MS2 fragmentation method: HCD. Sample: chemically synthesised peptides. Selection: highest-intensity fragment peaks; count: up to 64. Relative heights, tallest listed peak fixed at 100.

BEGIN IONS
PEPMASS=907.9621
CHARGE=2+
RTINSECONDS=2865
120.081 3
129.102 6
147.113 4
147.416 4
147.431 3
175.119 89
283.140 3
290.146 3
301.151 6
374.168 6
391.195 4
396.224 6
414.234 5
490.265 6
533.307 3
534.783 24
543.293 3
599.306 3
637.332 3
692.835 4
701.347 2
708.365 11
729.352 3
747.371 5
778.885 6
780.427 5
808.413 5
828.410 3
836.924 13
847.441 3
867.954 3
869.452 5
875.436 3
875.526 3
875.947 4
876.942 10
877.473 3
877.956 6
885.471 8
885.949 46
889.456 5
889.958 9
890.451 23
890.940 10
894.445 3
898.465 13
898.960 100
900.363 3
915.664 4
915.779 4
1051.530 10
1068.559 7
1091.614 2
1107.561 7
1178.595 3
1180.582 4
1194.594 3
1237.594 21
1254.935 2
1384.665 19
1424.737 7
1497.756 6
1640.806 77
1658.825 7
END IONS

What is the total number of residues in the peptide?
17 residues.

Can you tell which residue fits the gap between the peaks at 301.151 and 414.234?
Gap 113.083: leucine or isoleucine (L/I), residue mass 113.084.

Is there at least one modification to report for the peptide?
No, nothing to report.

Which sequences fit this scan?
#1 AAGTLFGEGFRAFVTDR | confident, 99%

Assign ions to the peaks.
120.081 Imm-F, 175.119 y(1), 283.140 b(4)-H2O, 290.146 y(2), 301.151 b(4), 374.168 y(3)-NH3, 391.195 y(3), 396.224 b(5)-H2O, 414.234 b(5), 490.265 y(4), 534.783 y(9)²⁺, 543.293 b(6)-H2O, 599.306 y(10)²⁺, 637.332 y(5), 692.835 y(12)-NH3²⁺, 701.347 y(12)²⁺, 708.365 y(6), 729.352 b(8)-H2O, 747.371 b(8), 808.413 y(14)²⁺, 828.410 y(15)-NH3²⁺, 836.924 y(15)²⁺, 847.441 y(7)-NH3, 898.960 parent-H2O²⁺, 1051.530 y(9)-NH3, 1068.559 y(9), 1107.561 b(11), 1178.595 b(12), 1180.582 y(10)-NH3, 1237.594 y(11)-NH3, 1384.665 y(12)-NH3, 1424.737 b(14), 1497.756 y(13)-NH3, 1640.806 b(16)

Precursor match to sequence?
Expected m/z 907.9628; deviation -0.8 ppm.

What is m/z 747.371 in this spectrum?
m/z 747.371 represents b(8), namely the first 8 residues (AAGTLFGE), charge 1+.

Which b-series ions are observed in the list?
b4, b5, b8, b11, b12, b14 and b16.